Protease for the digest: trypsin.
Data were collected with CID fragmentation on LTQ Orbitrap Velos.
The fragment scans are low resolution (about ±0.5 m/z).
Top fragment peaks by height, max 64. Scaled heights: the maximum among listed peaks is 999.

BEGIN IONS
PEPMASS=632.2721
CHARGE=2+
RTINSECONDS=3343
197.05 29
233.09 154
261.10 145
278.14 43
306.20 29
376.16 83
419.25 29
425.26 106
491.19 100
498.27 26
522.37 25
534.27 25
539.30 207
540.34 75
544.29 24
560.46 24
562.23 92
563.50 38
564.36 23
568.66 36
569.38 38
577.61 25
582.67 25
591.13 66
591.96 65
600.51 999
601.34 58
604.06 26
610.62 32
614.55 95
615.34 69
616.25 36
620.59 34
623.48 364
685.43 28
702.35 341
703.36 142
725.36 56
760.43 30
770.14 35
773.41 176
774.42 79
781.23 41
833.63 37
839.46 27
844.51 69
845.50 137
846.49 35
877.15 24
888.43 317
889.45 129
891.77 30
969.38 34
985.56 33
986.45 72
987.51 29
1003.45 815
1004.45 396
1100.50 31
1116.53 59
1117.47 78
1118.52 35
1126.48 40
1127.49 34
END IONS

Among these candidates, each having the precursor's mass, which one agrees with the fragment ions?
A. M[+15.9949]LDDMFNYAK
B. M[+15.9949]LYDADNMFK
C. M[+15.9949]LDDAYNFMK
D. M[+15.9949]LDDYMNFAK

C: M[+15.9949]LDDAYNFMK. Ion matches (b and y): 8 for A, 9 for B, 16 for C and 9 for D.

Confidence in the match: 99%
What each peak is: [(1003.45, "y8"), (1004.45, "y8 13C"), (623.48, "precursor-H2O^2+"), (702.35, "y5"), (888.43, "y7"), (539.30, "y4"), (773.41, "y6"), (233.09, "a2"), (261.10, "b2"), (703.36, "y5 13C"), (889.45, "y7 13C"), (425.26, "y3"), (491.19, "b4"), (562.23, "b5"), (376.16, "b3"), (774.42, "y6 13C"), (1117.47, "b9"), (540.34, "y4 13C"), (1116.53, "y9"), (725.36, "b6"), (278.14, "y2"), (1118.52, "b9 13C"), (969.38, "b8-NH3"), (1100.50, "b9-NH3"), (685.43, "y5-NH3"), (839.46, "b7"), (534.27, "a5"), (544.29, "b5-H2O")]